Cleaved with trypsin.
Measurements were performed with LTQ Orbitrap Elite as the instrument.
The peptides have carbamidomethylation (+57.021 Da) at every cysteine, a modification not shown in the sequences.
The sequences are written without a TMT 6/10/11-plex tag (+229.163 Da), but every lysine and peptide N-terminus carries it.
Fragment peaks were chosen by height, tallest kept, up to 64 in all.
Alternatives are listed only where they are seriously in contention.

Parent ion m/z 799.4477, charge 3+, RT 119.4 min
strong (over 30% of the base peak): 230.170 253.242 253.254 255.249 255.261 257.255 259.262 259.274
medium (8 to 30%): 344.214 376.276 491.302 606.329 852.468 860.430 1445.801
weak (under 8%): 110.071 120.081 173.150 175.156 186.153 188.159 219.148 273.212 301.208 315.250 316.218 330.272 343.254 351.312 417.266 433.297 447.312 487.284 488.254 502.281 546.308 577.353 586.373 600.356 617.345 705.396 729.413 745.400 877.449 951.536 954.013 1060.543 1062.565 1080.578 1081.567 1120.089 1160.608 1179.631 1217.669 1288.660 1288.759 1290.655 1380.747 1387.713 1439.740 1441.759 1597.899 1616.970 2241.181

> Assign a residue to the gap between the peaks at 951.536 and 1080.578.
Between the peaks lies a gap of 129.042, matching glutamate (E), for which the residue mass is 129.043.

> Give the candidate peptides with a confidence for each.
#1 NTTAQDKVEVFVDDK: 99%

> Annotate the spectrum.
F immonium at 120.08; intact tag at 230.17; a1 at 316.22; b1 at 344.21; y1 at 376.28; a2 at 417.27; y2 at 491.30; b3 at 546.31; y3 at 606.33; b4 at 617.35; y4 at 705.40; b5 at 745.40; y5 at 852.47; b6 at 860.43; y6 at 951.54; y7-H2O at 1062.57; y7 at 1080.58; b9 at 1445.80

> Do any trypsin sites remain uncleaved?
Total missed: 1 (after K7).